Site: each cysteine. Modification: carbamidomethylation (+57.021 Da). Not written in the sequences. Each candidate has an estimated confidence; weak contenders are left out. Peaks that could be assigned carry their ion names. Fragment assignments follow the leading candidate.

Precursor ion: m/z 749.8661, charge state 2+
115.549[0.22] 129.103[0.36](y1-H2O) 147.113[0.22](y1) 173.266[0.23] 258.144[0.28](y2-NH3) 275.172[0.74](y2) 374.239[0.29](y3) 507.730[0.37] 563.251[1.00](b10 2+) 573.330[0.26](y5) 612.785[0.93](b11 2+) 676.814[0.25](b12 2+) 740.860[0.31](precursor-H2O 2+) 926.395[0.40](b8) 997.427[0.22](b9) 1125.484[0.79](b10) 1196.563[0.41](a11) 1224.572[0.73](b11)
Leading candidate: TGRHDETEAQVQK [0.90]
Modified residues: none
Chemical formula: C60H99N21O24
Calculated monoisotopic mass: 1497.7172 Da
Explained intensity: 90%
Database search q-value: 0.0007
Measured neutral mass: 1497.718 Da
Residues the ladder does not order: T1-E8

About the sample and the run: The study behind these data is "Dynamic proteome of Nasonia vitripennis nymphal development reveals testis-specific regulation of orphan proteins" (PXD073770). The sample was taken from Nasonia vitripennis. Digestion protease: trypsin. Tandem mass spectra were obtained on Q Exactive HF.